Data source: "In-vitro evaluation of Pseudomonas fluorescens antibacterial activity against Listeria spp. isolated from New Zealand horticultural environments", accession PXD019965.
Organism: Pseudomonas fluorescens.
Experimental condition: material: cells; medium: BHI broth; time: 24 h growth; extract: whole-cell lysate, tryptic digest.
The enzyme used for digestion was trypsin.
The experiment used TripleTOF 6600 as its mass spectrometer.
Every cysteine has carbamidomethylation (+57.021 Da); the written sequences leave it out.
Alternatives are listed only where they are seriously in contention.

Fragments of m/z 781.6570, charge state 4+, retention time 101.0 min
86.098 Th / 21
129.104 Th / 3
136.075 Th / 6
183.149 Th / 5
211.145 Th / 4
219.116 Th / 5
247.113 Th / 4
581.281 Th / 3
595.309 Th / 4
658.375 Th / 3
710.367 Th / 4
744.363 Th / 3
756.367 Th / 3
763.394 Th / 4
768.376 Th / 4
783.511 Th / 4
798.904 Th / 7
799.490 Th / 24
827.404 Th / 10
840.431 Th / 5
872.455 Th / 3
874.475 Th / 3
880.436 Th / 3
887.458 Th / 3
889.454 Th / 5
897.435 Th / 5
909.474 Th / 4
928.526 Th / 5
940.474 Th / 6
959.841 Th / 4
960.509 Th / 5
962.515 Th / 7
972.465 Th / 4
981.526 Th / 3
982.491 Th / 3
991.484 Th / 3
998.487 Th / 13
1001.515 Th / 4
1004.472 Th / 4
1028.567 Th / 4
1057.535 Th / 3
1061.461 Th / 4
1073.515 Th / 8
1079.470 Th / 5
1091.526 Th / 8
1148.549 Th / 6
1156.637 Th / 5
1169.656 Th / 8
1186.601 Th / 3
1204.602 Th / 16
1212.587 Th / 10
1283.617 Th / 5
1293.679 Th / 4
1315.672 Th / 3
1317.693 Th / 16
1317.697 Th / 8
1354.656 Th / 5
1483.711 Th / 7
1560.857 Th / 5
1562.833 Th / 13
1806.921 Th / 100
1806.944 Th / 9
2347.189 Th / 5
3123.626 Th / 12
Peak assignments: 86.098 = imm. L/I, 129.104 = y1-H2O, 136.075 = imm. Y, 183.149 = internal LP-CO, 211.145 = internal LP, 219.116 = a2, 247.113 = b2, 798.904 = y16++, 827.404 = b8, 840.431 = y8, 897.435 = y9, 959.841 = y28+++, 960.509 = y19++, 972.465 = b9-H2O, 998.487 = y10, 1073.515 = b10-H2O, 1091.526 = b10, 1186.601 = b11-H2O, 1204.602 = b11, 1212.587 = y12, 1283.617 = y13, 1315.672 = y25-H2O++, 1317.693 = b12, 1354.656 = y14, 1483.711 = y15, 1806.921 = y18, 3123.626 = p
Candidate sequences:
#1 M(+15.99)VAGTTHLYTLLPIIEAADVTGHDAAEVAK, probability 90%
Modified residues: oxidation on M1
Formula: C138H223N35O45S
Monoisotopic mass: 3122.5958 Da
Mass error: +1.0 ppm
Explained intensity: 60%
Backbone bonds with an ion: 13 of 29